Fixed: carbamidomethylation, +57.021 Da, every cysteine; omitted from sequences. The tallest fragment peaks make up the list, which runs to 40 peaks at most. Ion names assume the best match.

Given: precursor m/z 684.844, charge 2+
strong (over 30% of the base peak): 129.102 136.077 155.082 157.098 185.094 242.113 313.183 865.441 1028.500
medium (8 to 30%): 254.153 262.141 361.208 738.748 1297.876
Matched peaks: y1-H2O (129.10), imm(Y) (136.08), internal-PG (155.08), a2 (157.10), b2 (185.09), b3 (242.11), y2 (262.14), y3 (361.21), y7 (865.44), y8 (1028.50)
Proposed peptide: SPGVYFNDKVDK
Estimated confidence: 0.99
Mods: none | Molecular formula: C62H93N15O20 | Calculated mass: 1367.6721 Da | Intensity explained: 80% | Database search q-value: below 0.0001 | From protein: DNA-directed RNA polymerase subunit beta (rpoB, Q04IK6) | Residues the ladder does not order: S1-P2, F6-K9, D11-K12

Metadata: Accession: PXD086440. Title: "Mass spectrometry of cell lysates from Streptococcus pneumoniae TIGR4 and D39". The study covers Streptococcus pneumoniae TIGR4 and Streptococcus pneumoniae D39. Cell lysates of Streptococcus pneumoniae strains TIGR4, a TIGR4 prp deletion mutant and D39 were fractionated by size-exclusion chromatography to identify an unknown protease. Protein bands from SDS-PAGE of the collected fractions were excised and identified by LC-MS/MS. The digest was prepared with trypsin. The experiment used Q Exactive HF as its mass spectrometer.